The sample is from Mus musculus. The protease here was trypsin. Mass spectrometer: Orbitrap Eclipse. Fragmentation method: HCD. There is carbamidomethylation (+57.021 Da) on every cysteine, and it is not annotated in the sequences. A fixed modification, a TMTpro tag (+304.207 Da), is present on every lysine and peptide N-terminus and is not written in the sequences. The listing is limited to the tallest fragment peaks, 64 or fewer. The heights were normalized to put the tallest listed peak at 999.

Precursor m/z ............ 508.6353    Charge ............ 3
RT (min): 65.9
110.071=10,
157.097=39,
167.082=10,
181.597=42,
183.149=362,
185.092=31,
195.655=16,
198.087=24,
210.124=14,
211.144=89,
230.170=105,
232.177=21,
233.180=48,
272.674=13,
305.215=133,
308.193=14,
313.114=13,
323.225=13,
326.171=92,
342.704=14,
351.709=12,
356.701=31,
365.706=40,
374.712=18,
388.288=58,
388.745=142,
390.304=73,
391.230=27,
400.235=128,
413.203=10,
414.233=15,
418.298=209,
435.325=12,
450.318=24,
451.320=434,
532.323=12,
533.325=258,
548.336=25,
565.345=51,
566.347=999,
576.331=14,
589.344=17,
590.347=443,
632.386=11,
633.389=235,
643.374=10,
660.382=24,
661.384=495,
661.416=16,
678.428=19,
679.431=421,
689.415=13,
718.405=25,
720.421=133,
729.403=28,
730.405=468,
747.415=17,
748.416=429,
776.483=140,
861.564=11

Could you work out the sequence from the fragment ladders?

The precursor ion at m/z 508.6353 carries charge 3+, so its neutral mass is 1522.884 Da.

The y ions, taken from the C-terminus, build up from water plus a proton (19.018):
y1 451.320: +432.302 = K(+304.21)
y2 566.347: +115.027 = D
y3 679.431: +113.084 = L/I
y4 776.483: +97.052 = P
Remainder from the last y ion to MH+: 747.41 = an unresolved gap

Reading the b ions from the N-terminus, with a proton (1.007) as the start:
b1 418.298: +417.291 = L/I with the terminal +304.21
b2 533.325: +115.027 = D
b3 590.347: +57.022 = G
b4 661.384: +71.037 = A
b5 748.416: +87.032 = S

IDGASPLDK, calculated mass 1522.885 Da, is the peptide that was matched. The mass differences alone cannot distinguish L from I.

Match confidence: 0.99
Peak labels:
* 451.32 = y1
* 566.35 = y2
* 679.43 = y3
* 776.48 = y4
* 388.75 = y4^2
* 418.30 = b1
* 533.33 = b2
* 590.35 = b3
* 661.38 = b4
* 748.42 = b5
* 548.34 = y2-18
* 661.42 = y3-18
* 643.37 = b4-18
* 730.41 = b5-18
* 390.30 = a1
* 633.39 = a4
* 720.42 = a5
* 157.10 = int SP-28
* 167.08 = int SP-18
* 183.15 = int PL-28
* 185.09 = int SP
* 211.14 = int PL
* 326.17 = int PLD
* 413.20 = int SPLD
* 305.22 = tag ion